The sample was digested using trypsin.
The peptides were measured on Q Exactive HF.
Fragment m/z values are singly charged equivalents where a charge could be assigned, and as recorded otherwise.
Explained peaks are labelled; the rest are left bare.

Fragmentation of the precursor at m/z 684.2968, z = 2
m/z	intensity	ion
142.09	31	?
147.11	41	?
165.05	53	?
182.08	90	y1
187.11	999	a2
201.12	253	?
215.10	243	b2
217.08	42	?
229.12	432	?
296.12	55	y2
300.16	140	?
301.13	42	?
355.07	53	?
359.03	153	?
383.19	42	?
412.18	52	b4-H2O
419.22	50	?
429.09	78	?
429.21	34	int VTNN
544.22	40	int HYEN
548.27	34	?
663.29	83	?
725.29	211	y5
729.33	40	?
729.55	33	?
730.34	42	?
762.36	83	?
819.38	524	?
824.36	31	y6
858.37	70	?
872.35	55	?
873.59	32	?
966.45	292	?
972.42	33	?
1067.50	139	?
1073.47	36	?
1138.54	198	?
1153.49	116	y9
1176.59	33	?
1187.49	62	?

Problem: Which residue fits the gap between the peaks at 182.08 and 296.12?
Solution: gap=114.04; residue=asparagine (N); residue mass=114.04

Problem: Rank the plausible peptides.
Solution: DVTNNVHYENY
Probability correct: 0.99

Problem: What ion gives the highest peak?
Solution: That's a2 at m/z 187.11, in other words the first 2 residues (DV), charge 1+, minus CO.

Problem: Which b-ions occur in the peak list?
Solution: b2.

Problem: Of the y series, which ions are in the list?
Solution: y1, y2, y5, y6 and y9.

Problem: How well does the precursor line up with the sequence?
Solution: Calculated m/z: 684.2968; error: +0.1 ppm.